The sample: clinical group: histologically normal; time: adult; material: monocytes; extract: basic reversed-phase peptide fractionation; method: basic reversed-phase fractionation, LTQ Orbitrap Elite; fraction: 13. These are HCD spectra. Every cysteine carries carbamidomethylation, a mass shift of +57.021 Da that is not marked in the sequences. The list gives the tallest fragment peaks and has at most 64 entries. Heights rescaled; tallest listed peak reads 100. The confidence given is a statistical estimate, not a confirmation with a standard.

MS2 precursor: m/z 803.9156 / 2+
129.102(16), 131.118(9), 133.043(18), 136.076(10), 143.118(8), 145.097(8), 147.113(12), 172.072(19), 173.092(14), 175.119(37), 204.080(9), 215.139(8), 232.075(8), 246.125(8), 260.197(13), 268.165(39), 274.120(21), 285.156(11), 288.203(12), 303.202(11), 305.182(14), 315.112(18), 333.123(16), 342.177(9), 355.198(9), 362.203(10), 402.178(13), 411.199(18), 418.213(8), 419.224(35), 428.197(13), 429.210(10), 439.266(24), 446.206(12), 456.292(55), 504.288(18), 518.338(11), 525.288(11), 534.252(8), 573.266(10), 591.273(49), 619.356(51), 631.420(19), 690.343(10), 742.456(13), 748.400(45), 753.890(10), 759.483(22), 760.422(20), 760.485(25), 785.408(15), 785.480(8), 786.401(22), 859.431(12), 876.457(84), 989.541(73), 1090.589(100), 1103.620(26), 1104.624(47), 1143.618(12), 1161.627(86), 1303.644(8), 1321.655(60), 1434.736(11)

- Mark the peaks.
  1090.589 = y9, 1161.627 = y10, 876.457 = y7, 989.541 = y8, 1321.655 = y11, 456.292 = y4, 619.356 = y5, 748.400 = y6, 268.165 = b3-H2O, 175.119 = y1, 439.266 = y4-NH3, 274.120 = internal LC, 315.112 = internal CAT-H2O, 133.043 = immonium C(cam), 333.123 = internal CAT, 173.092 = b2, 428.197 = b4-H2O, 288.203 = y2, 859.431 = b8, 446.206 = b4, 1143.618 = y10-H2O, 1434.736 = y12, 136.076 = immonium Y, 204.080 = internal CA-CO, 1303.644 = y11-H2O, 215.139 = internal TL, 232.075 = internal CA, 246.125 = internal LC-CO, 534.252 = internal LQEY, 418.213 = a4, 145.097 = a2

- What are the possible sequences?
  ATLCATLQEYPAIR (99%)

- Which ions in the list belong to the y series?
  y1, y2, y4, y5, y6, y7, y8, y9, y10, y11 and y12.